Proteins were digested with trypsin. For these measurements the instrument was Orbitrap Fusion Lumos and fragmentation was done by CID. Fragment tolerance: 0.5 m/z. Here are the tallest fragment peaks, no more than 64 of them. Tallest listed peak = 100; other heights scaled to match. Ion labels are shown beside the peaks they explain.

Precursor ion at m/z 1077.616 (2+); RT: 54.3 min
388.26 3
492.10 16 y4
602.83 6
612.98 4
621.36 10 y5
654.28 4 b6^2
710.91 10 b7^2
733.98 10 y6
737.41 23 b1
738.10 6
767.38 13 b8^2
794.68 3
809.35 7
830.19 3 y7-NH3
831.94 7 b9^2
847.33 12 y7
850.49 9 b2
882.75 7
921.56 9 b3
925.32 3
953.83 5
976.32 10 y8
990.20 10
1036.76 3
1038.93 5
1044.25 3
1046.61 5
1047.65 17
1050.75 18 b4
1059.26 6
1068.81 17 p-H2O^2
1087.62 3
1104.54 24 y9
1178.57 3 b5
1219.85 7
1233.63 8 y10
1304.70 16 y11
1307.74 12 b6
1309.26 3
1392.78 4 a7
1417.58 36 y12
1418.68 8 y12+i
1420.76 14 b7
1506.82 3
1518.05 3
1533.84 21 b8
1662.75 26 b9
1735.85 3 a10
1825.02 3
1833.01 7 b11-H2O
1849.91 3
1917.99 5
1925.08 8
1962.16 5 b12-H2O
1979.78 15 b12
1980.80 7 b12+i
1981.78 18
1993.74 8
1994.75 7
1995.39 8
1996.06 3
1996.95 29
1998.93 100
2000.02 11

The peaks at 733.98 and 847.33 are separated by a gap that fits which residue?
The distance between the peaks is 113.35, which fits the residue mass of leucine or isoleucine (L/I), 113.08.

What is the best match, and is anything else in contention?
[TMTpro]-K[TMTpro]LAEQELIETSER, 99%